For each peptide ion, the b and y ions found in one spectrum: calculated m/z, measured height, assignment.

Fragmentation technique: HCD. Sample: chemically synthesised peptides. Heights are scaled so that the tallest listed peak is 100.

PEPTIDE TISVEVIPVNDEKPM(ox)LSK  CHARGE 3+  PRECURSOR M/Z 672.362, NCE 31
Mz: 147.113, h: 3, annotation: y1+
Mz: 215.139, h: 43, annotation: b2+
Mz: 234.145, h: 5, annotation: y2+
Mz: 302.171, h: 12, annotation: b3+
Mz: 347.229, h: 2, annotation: y3+
Mz: 401.239, h: 2, annotation: b4+
Mz: 530.282, h: 2, annotation: b5+
Mz: 539.266, h: 7, annotation: y9++
Mz: 588.800, h: 3, annotation: y10++
Mz: 591.317, h: 22, annotation: y5+
Mz: 637.326, h: 100, annotation: y11++
Mz: 693.869, h: 24, annotation: y12++
Mz: 719.412, h: 5, annotation: y6+
Mz: 743.403, h: 4, annotation: y13++
Mz: 807.924, h: 10, annotation: y14++
Mz: 848.455, h: 6, annotation: y7+
Mz: 857.458, h: 3, annotation: y15++
Mz: 900.974, h: 8, annotation: y16++
Mz: 963.482, h: 4, annotation: y8+
Mz: 1077.525, h: 11, annotation: y9+
Mz: 1176.593, h: 3, annotation: y10+
Mz: 1273.646, h: 60, annotation: y11+
Mz: 1386.730, h: 3, annotation: y12+

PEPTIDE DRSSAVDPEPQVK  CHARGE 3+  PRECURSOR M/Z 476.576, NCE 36
Mz: 147.113, h: 6, annotation: y1+
Mz: 236.150, h: 2, annotation: y4++
Mz: 246.181, h: 13, annotation: y2+
Mz: 272.135, h: 4, annotation: b2+
Mz: 349.198, h: 20, annotation: y6++
Mz: 359.167, h: 2, annotation: b3+
Mz: 374.240, h: 3, annotation: y3+
Mz: 446.199, h: 11, annotation: b4+
Mz: 471.293, h: 100, annotation: y4+
Mz: 517.237, h: 94, annotation: b5+
Mz: 600.335, h: 8, annotation: y5+
Mz: 616.305, h: 29, annotation: b6+
Mz: 697.388, h: 27, annotation: y6+
Mz: 731.332, h: 39, annotation: b7+
Mz: 812.415, h: 3, annotation: y7+

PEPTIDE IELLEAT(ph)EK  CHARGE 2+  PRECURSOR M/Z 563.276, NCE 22
Mz: 147.113, h: 2, annotation: y1+
Mz: 243.134, h: 89, annotation: b2+
Mz: 276.155, h: 3, annotation: y2+
Mz: 356.218, h: 27, annotation: b3+
Mz: 442.212, h: 9, annotation: y7++
Mz: 457.169, h: 5, annotation: y3+
Mz: 469.302, h: 7, annotation: b4+
Mz: 506.734, h: 2, annotation: y8++
Mz: 528.207, h: 10, annotation: y4+
Mz: 598.345, h: 4, annotation: b5+
Mz: 657.249, h: 24, annotation: y5+
Mz: 669.382, h: 4, annotation: b6+
Mz: 770.333, h: 37, annotation: y6+
Mz: 883.417, h: 100, annotation: y7+
Mz: 1012.460, h: 17, annotation: y8+